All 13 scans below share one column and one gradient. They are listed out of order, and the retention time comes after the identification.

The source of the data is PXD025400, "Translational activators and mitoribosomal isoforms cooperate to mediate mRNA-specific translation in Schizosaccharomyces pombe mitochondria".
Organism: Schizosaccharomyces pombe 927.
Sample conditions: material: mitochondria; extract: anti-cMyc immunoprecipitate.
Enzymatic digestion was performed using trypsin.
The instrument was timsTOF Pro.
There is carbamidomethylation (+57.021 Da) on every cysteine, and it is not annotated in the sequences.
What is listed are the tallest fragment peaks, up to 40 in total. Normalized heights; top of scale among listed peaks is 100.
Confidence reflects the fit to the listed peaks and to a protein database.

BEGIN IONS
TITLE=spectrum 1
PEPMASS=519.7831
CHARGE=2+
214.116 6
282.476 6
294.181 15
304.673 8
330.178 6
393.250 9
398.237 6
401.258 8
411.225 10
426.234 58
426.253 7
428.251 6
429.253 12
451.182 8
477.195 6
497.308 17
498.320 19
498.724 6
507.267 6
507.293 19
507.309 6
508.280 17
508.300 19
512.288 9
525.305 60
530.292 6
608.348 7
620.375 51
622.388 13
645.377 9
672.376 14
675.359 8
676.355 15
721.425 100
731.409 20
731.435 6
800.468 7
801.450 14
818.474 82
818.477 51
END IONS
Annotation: 294.181 y2, 393.250 y3, 507.293 y4, 620.375 y5, 721.425 y6, 818.477 y7, 800.468 y7-H2O, 801.450 y7-NH3, 426.234 int. PTLN, 428.251 int. TLNV, 525.305 int. PTLNV, 672.376 int. PTLNVF
Proposed peptide: GYPTLNVFK [99%]
RT: 69.0 min

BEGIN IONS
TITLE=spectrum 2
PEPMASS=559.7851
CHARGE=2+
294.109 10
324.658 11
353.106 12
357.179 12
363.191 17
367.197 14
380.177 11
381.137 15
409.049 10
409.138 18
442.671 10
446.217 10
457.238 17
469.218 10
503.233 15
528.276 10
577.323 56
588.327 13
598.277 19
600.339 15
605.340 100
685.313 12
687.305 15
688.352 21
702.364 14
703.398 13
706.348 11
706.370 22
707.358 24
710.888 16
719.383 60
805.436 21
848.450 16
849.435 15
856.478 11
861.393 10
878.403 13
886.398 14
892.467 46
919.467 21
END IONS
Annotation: 363.191 y3, 577.323 y5, 706.370 y6, 805.436 y7, 892.467 y8, 688.352 y6-H2O
Proposed peptide: EPSVELTDTK [99%]
RT: 44.4 min

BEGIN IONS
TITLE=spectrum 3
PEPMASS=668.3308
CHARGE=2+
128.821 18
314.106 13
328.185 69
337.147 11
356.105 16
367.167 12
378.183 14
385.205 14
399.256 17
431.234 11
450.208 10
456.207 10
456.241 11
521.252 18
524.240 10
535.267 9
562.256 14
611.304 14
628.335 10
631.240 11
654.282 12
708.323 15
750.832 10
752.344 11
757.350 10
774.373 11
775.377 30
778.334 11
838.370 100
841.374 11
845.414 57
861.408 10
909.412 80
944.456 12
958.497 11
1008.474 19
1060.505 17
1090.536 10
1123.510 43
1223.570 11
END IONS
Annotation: 450.208 y3, 521.252 y4, 838.370 y7, 909.412 y8, 1008.474 y9, 1123.510 y10, 562.256 y10++, 328.185 b3, 367.167 y6-H2O++, 774.373 y7-CH4SO, 845.414 y8-CH4SO, 385.205 int. VDVA
Proposed peptide: IVDVASTEAQM[Oxidation]R [99%]
RT: 42.3 min

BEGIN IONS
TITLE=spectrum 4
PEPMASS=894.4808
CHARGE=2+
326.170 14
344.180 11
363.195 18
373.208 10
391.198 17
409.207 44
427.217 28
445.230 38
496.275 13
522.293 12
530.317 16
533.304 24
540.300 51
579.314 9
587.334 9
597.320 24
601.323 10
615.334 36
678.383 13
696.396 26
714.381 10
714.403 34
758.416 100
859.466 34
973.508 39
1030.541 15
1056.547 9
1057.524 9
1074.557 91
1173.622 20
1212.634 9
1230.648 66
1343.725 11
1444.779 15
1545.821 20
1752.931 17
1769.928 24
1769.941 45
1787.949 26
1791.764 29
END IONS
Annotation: 363.195 y3, 533.304 y5, 758.416 y7, 859.466 y8, 973.508 y9, 1074.557 y10, 1173.622 y11, 1230.648 y12, 1343.725 y13, 1444.779 y14, 1545.821 y15, 344.180 b3, 445.230 b4, 615.334 b6, 714.403 b7, 1030.541 b10, 1056.547 y10-H2O, 1057.524 y10-NH3, 1212.634 y12-H2O, 714.381 y14-NH3++, 326.170 b3-H2O, 427.217 b4-H2O, 540.300 b5-H2O, 597.320 b6-H2O, 696.396 b7-H2O, 1787.949 prec, 373.208 int. TTLG
Proposed peptide: EITTLGVTNTPQGITSR [99%]
RT: 64.8 min

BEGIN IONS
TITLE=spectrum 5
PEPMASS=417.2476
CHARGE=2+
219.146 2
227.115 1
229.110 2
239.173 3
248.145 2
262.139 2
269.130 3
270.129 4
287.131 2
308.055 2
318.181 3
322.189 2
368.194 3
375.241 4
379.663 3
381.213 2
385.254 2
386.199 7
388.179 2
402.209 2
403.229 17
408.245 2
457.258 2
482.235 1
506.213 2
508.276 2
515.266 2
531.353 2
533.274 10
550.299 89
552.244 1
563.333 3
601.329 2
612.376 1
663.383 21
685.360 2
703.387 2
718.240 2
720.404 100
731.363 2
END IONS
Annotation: 403.229 y3, 550.299 y4, 663.383 y5, 720.404 y6, 287.131 y2-NH3, 386.199 y3-NH3, 533.274 y4-NH3, 703.387 y6-NH3, 408.245 prec-H2O++, 318.181 int. GIF
Proposed peptide: LGIFVER [99%]
RT: 60.7 min

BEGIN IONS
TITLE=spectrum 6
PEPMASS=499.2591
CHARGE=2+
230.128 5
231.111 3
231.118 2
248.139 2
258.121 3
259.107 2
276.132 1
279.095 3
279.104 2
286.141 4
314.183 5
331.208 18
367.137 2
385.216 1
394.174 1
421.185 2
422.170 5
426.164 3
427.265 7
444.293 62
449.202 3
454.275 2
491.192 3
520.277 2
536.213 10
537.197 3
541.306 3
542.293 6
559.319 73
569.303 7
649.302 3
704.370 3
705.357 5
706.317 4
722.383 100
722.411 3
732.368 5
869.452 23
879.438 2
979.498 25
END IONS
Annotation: 331.208 y3, 444.293 y4, 559.319 y5, 722.383 y6, 869.452 y7, 276.132 b2, 314.183 y3-NH3, 427.265 y4-NH3, 541.306 y5-H2O, 542.293 y5-NH3, 704.370 y6-H2O, 705.357 y6-NH3, 258.121 b2-H2O, 259.107 b2-NH3, 421.185 b3-H2O, 422.170 b3-NH3, 536.213 b4-H2O, 537.197 b4-NH3, 649.302 b5-H2O, 706.317 b6-H2O, 248.139 a2, 279.095 int. YD, 286.141 int. DLG, 426.164 int. FYD, 449.202 int. YDLG
Proposed peptide: QFYDLGVR [99%]
RT: 60.9 min

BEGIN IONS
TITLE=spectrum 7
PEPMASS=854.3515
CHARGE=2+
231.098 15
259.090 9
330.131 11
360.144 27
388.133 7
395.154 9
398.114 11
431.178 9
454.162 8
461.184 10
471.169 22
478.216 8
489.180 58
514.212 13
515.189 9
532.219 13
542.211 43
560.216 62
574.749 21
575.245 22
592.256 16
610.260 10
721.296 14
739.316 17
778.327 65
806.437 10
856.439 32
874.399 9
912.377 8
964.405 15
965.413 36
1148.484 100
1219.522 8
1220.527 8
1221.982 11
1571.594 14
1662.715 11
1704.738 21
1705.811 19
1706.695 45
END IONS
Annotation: 478.216 y4, 592.256 y5, 721.296 y6, 778.327 y7, 964.405 y8, 1148.484 y10, 574.749 y10++, 1219.522 y11, 610.260 y11++, 739.316 y13++, 231.098 b2, 360.144 b3, 489.180 b4, 560.216 b5, 461.184 y4-NH3, 471.169 b4-H2O, 542.211 b5-H2O, 912.377 b8-H2O, 330.131 int. EEA, 388.133 int. EEE, 575.245 y10++ isotope, 1220.527 y11 isotope
Proposed peptide: TEEEAPSWGENDESK [99%]
RT: 44.5 min

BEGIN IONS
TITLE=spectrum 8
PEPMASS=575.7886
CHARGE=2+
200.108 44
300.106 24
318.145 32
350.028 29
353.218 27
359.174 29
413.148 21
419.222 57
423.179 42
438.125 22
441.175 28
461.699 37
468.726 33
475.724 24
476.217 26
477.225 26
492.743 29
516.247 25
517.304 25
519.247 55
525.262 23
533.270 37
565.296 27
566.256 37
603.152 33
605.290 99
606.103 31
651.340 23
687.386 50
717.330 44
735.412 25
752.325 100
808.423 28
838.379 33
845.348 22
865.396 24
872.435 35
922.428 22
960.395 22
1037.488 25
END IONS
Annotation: 419.222 y5, 605.290 y7, 752.325 y8, 865.396 y9, 468.726 y10++, 1037.488 y11, 519.247 y11++, 318.145 int. LM[Oxidation]G
Proposed peptide: LTALM[Oxidation]GESGAGK [99%]
RT: 37.4 min

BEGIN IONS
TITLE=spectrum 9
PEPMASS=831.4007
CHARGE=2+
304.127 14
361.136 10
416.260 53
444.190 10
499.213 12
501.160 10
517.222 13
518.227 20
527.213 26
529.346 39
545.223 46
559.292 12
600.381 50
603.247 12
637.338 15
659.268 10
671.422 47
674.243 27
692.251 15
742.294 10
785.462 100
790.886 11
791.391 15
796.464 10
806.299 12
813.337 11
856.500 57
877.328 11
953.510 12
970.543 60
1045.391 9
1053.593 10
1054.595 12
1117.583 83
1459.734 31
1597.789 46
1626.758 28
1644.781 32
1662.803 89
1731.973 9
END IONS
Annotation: 416.260 y3, 529.346 y4, 600.381 y5, 671.422 y6, 785.462 y7, 856.500 y8, 970.543 y9, 1117.583 y10, 559.292 y10++, 637.338 y12++, 1459.734 y14, 545.223 b6, 692.251 b7, 806.299 b8, 877.328 b9, 953.510 y9-NH3, 527.213 b6-H2O, 674.243 b7-H2O, 813.337 b9-CH4SO, 1045.391 b11-NH3, 517.222 a6
Proposed peptide: SDGEGVM[Oxidation]NANAALQLR [99%]
RT: 57.3 min

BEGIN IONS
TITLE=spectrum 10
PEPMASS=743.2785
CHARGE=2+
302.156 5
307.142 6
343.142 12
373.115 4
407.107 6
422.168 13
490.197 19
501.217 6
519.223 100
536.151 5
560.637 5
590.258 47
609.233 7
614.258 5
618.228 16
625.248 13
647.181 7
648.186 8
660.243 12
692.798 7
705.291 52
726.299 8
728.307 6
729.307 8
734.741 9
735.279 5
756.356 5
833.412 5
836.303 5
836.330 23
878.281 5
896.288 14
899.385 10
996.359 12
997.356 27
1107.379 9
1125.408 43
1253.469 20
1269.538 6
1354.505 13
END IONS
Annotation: 307.142 y2, 422.168 y3, 519.223 y4, 590.258 y5, 705.291 y6, 836.330 y7, 996.359 y8, 1125.408 y9, 1253.469 y10, 1354.505 y11, 490.197 b4, 896.288 b7, 501.217 y4-H2O, 1107.379 y9-H2O, 618.228 y10-H2O++, 343.142 b3-H2O, 878.281 b7-H2O, 373.115 int. PDC, 407.107 int. CMD, 536.151 int. ECMD
Proposed peptide: MTQECMDAPDCK [99%]
RT: 36.4 min

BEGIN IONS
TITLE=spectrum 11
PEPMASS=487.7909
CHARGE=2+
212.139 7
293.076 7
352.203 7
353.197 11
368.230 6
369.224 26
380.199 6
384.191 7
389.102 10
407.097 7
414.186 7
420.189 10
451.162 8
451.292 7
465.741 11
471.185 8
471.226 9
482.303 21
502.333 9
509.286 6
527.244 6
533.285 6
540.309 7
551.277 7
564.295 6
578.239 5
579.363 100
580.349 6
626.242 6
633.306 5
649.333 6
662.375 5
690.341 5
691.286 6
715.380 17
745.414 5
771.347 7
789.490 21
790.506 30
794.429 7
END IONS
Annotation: 369.224 y3, 482.303 y4, 579.363 y5, 789.490 y7, 352.203 y3-NH3
Proposed peptide: GQPLPLPPR [98%]
RT: 55.7 min

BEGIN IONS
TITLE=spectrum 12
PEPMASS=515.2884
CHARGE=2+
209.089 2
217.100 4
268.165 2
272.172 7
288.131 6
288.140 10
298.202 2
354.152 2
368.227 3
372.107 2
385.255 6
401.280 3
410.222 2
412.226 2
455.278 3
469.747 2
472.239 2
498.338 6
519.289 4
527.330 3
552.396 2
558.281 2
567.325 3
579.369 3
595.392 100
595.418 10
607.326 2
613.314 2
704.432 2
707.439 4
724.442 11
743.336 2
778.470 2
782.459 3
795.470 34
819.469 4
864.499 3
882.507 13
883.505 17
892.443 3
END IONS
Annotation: 272.172 y2, 385.255 y3, 498.338 y4, 595.392 y5, 298.202 y5++, 724.442 y6, 795.470 y7, 882.507 y8, 368.227 y3-NH3, 864.499 y8-H2O, 217.100 b2-H2O, 288.131 b3-H2O
Proposed peptide: FSAEPLIPR [99%]
RT: 63.8 min

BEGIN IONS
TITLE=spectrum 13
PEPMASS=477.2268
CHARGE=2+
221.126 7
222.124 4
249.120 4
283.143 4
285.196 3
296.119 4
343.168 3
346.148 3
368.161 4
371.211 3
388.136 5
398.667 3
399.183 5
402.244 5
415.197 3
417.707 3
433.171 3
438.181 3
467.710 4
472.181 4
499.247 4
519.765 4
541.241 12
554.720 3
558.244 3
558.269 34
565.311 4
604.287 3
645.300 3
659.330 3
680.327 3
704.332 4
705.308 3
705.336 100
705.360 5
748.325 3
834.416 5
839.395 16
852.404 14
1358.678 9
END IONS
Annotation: 558.269 y4, 705.336 y5, 852.404 y6, 249.120 b2, 541.241 b4-H2O, 221.126 a2, 368.161 int. FYG
Proposed peptide: TFFYGYR [95%]
RT: 59.2 min